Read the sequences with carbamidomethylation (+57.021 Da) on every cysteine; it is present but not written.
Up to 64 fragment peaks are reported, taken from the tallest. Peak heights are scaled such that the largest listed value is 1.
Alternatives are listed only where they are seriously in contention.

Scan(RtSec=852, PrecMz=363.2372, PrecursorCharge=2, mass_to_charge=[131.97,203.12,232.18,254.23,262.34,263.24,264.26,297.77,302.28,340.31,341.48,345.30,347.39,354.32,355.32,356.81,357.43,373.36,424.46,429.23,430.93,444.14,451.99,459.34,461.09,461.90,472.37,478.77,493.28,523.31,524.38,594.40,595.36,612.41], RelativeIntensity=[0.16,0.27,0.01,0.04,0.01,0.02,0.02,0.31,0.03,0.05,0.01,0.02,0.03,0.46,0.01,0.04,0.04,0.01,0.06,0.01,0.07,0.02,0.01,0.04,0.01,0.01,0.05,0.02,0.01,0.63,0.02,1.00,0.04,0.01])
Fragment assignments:
ion	m/z
y1	131.97
y2	203.12
b2	254.23
b6^2	297.77
y3	302.28
prec-H2O^2	354.32
b4	424.46
y5	472.37
b5	523.31
b5 13C	524.38
b6	594.40
b6 13C	595.36
Proposed sequence: RPVAVAL
Probability correct: 98%
Modified residues: none
Formula: C33H60N10O8
Theoretical neutral mass: 724.4596 Da
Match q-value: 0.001
Protein: Pyruvate kinase PKM (PKM, P14618)
Location: 106-112
Organism: Homo sapiens
Neutral mass: 724.460 Da
Order taken from the database: R1-P2, V3-A4

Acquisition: The biological source of the sample is Homo sapiens. HA-NTNG2 expressed in Expi293F cells, released by PI-PLC, affinity-purified, SDS-PAGE, in-gel chymotrypsin digestion; nano reversed-phase C18 LC-MS/MS on LTQ Orbitrap Velos. Sample conditions: strain: Expi293F; material: purified protein from PI-PLC-released cell supernatant; genotype: transient expression of HA-NTNG2; extract: HA affinity purification, in-gel chymotrypsin digest. Protease used: chymotrypsin. Acquisition instrument: LTQ Orbitrap Velos. The fragment scans are low resolution (about ±0.5 m/z).